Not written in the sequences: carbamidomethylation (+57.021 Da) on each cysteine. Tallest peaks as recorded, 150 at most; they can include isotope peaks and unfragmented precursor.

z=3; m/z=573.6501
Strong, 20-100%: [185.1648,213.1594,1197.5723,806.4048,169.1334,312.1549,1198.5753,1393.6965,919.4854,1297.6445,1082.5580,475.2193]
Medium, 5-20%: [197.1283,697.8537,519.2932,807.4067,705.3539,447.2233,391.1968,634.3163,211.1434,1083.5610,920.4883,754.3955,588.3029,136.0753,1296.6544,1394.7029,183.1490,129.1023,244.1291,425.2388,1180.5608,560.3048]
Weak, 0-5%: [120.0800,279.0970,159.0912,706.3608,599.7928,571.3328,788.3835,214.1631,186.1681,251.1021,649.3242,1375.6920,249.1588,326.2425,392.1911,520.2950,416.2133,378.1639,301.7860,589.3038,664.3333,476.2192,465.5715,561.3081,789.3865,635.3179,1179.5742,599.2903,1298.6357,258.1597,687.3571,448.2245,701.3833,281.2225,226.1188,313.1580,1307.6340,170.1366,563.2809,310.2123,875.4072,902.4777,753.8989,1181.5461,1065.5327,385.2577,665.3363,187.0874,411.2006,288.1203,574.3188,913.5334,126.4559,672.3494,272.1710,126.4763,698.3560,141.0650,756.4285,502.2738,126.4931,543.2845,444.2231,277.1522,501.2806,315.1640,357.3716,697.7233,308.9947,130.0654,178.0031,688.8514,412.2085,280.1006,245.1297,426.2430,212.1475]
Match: IVLPVDYITADKFD(-h2o)K
How sure: probable, 90%
PTMs: dehydration on D14; Formula: C82H127N17O23; Theoretical neutral mass: 1717.9291 Da; Error: -0.4 ppm; Backbone bonds with an ion: 12 of 14; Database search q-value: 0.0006; Protein match: Phosphoglycerate kinase (SMACR_03048, A0A8S8ZW14); Location: 280-294; Order not shown by the fragments: I1-V2, D14-K15
Peak assignments: 244.1291: y2 | 391.1968: y3 | 519.2932: y4 | 634.3163: y5 | 705.3539: y6 | 806.4048: y7 | 919.4854: y8 | 1082.5580: y9 | 1197.5723: y10 | 599.2903: y10++ | 1296.6544: y11 | 1393.6965: y12 | 753.8989: y13++ | 213.1594: b2 | 326.2425: b3 | 913.5334: b8 | 129.1023: y1-H2O | 226.1188: y2-H2O | 501.2806: y4-H2O | 502.2738: y4-NH3 | 788.3835: y7-H2O | 1065.5327: y9-NH3 | 1179.5742: y10-H2O | 1180.5608: y10-NH3 | 1375.6920: y12-H2O | 185.1648: a2 | 169.1334: internal PV-CO | 183.1490: internal LP-CO | 197.1283: internal PV | 211.1434: internal LP | 249.1588: internal YI-CO | 251.1021: internal DY-CO | 277.1522: internal YI | 279.0970: internal DY | 288.1203: internal TAD | 310.2123: internal VLP | 312.1549: internal PVD | 315.1640: internal ADK | 378.1639: internal VDY | 416.2133: internal TADK | 425.2388: internal LPVD | 475.2193: internal PVDY | 588.3029: internal PVDYI | 120.0800: F immonium | 136.0753: Y immonium | 170.1366: internal PV-CO iso1 | 186.1681: a2 iso1 | 212.1475: internal LP iso1 | 214.1631: b2 iso1 | 245.1297: y2 iso1 | 280.1006: internal DY iso1 | 313.1580: internal PVD iso1 | 426.2430: internal LPVD iso1 | 476.2192: internal PVDY iso1 | 520.2950: y4 iso1 | 589.3038: internal PVDYI iso1 | 635.3179: y5 iso1 | 706.3608: y6 iso1 | 789.3865: y7-H2O iso1 | 807.4067: y7 iso1 | 920.4883: y8 iso1 | 1083.5610: y9 iso1 | 1198.5753: y10 iso1 | 1394.7029: y12 iso1

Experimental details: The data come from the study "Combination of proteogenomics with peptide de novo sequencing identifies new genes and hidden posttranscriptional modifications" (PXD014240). The origin of the sample is Sordaria macrospora. The peptides result from digestion with trypsin.